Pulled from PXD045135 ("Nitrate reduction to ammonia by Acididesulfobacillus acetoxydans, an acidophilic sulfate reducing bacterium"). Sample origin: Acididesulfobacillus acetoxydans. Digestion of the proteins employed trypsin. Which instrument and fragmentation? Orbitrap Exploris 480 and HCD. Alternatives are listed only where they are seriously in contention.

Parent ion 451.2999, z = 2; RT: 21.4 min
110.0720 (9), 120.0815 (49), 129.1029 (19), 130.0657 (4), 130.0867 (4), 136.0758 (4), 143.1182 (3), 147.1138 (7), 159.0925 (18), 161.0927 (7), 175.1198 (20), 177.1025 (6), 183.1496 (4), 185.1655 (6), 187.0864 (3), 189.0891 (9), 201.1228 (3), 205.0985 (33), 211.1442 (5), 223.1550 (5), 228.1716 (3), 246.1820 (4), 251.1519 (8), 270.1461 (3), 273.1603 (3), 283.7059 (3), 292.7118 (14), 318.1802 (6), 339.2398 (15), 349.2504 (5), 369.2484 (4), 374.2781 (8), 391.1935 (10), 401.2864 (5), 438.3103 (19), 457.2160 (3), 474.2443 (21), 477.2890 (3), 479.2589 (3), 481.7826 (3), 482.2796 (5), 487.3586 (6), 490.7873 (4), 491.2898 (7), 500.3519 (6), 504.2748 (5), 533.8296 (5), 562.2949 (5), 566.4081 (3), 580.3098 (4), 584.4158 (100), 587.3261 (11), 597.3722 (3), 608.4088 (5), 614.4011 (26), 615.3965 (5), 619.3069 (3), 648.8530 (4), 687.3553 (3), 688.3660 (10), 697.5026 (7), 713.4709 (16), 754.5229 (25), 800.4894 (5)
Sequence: FGLPLKVK (0.99)
Modifications: none
Formula: C45H76N10O9
Bonds covered: 7 of 7
Taxon: Acididesulfobacillus acetoxydans
Measured neutral mass: 900.585 Da
Specificity: one end was not made by the enzyme
Residues the ladder does not order: none
Peak labels:
- Imm-F, 120.0815
- y1-H2O, 129.1029
- y1-NH3, 130.0867
- y1, 147.1138
- a2, 177.1025
- internal-LP-CO, 183.1496
- b2-H2O, 187.0864
- b2, 205.0985
- internal-LP, 211.1442
- y2-H2O, 228.1716
- y2, 246.1820
- y5++, 292.7118
- b3, 318.1802
- internal-PLK, 339.2398
- y6++, 349.2504
- y7-NH3++, 369.2484
- y3, 374.2781
- internal-PLKV, 438.3103
- y4, 487.3586
- y5, 584.4158
- y6, 697.5026
- y7, 754.5229